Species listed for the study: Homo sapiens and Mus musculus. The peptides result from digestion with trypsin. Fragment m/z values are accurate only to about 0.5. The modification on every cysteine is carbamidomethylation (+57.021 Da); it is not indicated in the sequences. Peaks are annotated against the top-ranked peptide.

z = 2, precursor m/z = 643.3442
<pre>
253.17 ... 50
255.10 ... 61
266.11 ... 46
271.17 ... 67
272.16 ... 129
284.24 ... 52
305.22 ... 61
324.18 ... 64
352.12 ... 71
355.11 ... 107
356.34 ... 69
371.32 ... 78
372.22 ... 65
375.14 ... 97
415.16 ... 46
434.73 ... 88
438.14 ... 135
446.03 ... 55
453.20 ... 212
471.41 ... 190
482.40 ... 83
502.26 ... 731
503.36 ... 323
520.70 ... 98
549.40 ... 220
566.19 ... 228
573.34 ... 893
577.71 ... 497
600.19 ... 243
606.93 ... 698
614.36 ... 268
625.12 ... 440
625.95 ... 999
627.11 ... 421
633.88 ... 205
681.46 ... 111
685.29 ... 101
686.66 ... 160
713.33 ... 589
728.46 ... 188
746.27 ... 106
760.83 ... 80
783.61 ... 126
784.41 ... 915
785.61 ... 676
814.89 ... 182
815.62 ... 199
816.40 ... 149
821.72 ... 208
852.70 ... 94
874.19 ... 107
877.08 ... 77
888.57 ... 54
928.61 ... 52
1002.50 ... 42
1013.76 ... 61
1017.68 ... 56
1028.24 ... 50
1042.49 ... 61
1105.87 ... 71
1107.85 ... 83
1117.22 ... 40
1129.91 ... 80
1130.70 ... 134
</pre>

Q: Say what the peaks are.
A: y4 (502.26), y5 (573.34), y7 (815.62), y8 (928.61), b2 (271.17), b4 (471.41), b5 (600.19), b6 (713.33), b7 (784.41), b2-H2O (253.17), b4-H2O (453.20), y4 13C (503.36)

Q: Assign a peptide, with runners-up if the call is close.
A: {"(+43.01)-INSIEIAPCLL": "85%"}

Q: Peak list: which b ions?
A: b2, b4, b5, b6 and b7.